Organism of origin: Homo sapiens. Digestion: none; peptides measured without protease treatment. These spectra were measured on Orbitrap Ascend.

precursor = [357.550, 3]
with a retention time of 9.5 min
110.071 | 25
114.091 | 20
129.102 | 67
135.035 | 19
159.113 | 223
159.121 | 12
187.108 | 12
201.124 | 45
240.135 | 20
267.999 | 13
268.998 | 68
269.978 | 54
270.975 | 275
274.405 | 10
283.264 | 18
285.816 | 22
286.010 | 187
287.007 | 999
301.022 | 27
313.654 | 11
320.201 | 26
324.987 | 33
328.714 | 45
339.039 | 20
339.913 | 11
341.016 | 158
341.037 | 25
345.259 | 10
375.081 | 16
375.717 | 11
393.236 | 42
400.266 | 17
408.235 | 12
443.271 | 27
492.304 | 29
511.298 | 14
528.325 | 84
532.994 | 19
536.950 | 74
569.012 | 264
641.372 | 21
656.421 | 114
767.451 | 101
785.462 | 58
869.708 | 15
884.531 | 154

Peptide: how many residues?
A total of 9 residues.

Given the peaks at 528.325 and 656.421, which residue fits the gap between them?
The gap comes to 128.096. The residue that fits is lysine (K), residue mass 128.095.

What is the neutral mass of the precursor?
The neutral mass is 1069.628 Da, from (m/z − 1.00728) × 3.

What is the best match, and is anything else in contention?
SVVEKQRPK
Probability correct: 99%

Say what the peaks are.
129.10 = y1-H2O; 159.11 = a2; 187.11 = b2; 320.20 = y5-NH3++; 328.71 = y5++; 393.24 = y6++; 400.27 = y3; 492.30 = y8++; 511.30 = y4-NH3; 528.33 = y4; 656.42 = y5; 767.45 = y6-H2O; 785.46 = y6; 884.53 = y7

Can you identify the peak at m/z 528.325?
The m/z 528.325 peak is y4, meaning the last 4 residues (QRPK), charge 1+.